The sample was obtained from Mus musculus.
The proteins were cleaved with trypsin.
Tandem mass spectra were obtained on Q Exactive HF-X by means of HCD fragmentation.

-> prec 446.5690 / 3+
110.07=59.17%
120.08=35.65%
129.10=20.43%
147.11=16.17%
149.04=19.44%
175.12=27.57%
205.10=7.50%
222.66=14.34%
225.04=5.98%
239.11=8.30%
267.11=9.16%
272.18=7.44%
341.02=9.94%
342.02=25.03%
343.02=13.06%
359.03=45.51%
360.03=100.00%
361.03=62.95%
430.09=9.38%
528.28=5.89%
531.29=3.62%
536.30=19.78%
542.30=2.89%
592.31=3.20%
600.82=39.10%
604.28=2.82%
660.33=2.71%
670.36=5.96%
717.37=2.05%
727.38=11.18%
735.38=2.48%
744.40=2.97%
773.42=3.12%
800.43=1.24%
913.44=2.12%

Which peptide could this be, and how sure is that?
{"HEAARLEENLR": "very strong"}

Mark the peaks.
{"y_1": 175.12, "y_4": 531.29, "y_5": 660.33, "y_6": 773.42, "y_9²⁺": 536.30, "y_10²⁺": 600.82, "b_2": 267.11, "b_4²⁺": 205.10, "y_10-NH3²⁺": 592.31, "a_2": 239.11, "H immonium": 110.07}

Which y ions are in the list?
y1, y4, y5, y6, y9 and y10.

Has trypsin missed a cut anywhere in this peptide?
Number missed: 1, directly after R5.